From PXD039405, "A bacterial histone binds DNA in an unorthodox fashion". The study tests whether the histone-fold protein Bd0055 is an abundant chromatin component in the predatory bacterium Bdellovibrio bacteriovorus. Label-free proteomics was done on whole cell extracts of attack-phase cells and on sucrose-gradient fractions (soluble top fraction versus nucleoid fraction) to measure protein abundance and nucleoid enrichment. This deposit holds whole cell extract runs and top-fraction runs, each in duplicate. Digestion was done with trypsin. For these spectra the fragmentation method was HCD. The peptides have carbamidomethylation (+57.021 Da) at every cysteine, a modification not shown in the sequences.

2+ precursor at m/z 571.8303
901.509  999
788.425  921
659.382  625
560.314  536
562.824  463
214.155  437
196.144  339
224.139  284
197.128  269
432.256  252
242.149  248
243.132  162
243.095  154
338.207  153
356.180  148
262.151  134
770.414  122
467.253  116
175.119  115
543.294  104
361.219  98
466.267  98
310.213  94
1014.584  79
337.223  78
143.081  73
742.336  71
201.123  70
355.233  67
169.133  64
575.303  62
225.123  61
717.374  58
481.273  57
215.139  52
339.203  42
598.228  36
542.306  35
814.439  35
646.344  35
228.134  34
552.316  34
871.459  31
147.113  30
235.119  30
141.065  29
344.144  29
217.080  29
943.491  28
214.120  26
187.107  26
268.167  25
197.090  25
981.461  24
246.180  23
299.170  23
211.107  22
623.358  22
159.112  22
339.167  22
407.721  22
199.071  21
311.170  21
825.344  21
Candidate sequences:
1. QLIEVQAVSR, 0.99
Molecular formula: C49H87N15O16
Share of listed intensity explained: 74%
Bonds covered: 9 of 9
Protein match: Tryptophan 2-monooxygenase (B9G79_06550, A0A1Z3N762)
Position in protein: 217-226
Precursor neutral mass: 1141.646 Da
Residues the ladder does not order: none
Assigned peaks: int. VS-CO = 159.11, y1 = 175.12, int. VS = 187.11, a2 = 214.16, int. IE-CO = 215.14, b2-H2O = 224.14, b2-NH3 = 225.12, int. VQ = 228.13, b2 = 242.15, int. IE = 243.13, y2 = 262.15, int. VQA = 299.17, b3-H2O = 337.22, b3-NH3 = 338.21, b3 = 355.23, y3 = 361.22, y4 = 432.26, b4-H2O = 466.27, b4-NH3 = 467.25, y5-H2O = 542.31, y5 = 560.31, precursor-H2O++ = 562.82, y6 = 659.38, y7-H2O = 770.41, y7 = 788.43, y8 = 901.51, y9 = 1014.58